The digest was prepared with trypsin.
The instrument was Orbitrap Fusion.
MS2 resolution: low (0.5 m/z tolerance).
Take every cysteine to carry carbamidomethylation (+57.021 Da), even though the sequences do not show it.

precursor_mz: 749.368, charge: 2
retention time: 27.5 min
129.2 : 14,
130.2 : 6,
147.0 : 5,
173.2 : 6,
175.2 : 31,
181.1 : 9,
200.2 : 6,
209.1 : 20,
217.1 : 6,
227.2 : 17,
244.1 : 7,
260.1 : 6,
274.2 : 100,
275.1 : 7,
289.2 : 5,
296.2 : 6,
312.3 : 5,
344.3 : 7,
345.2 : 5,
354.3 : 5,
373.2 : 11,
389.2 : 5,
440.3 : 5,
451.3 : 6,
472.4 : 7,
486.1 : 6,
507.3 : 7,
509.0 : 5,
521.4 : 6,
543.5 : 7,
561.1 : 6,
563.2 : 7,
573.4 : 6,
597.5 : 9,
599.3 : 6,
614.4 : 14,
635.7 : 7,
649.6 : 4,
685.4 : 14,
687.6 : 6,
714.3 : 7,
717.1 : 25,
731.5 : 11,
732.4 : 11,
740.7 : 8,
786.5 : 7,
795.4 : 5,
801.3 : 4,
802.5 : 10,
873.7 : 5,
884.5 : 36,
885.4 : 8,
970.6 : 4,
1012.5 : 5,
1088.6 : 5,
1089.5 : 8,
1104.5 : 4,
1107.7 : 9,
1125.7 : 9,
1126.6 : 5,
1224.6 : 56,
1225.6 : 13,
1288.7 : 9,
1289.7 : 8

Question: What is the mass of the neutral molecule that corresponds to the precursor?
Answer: 1496.721 Da, which is the difference m/z − 1.00728 multiplied by 2.

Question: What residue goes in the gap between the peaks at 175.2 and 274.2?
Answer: That is a gap of 99.0, so it matches valine (V) (residue mass 99.1).

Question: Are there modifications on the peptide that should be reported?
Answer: None to report.

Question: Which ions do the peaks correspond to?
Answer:
- y_1, 175.2
- b_2-NH3, 227.2
- b_2, 244.1
- y_2, 274.2
- b_3, 373.2
- y_3, 389.2
- y_5-NH3, 597.5
- b_5, 599.3
- y_5, 614.4
- prec-H2O++, 740.7
- y_7, 786.5
- b_8, 884.5
- b_8 M+1, 885.4
- b_9, 1012.5
- y_10, 1125.7
- y_10 M+1, 1126.6
- b_11, 1224.6
- b_11 M+1, 1225.6

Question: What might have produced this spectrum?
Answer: SREPELGDQPDVR - 99%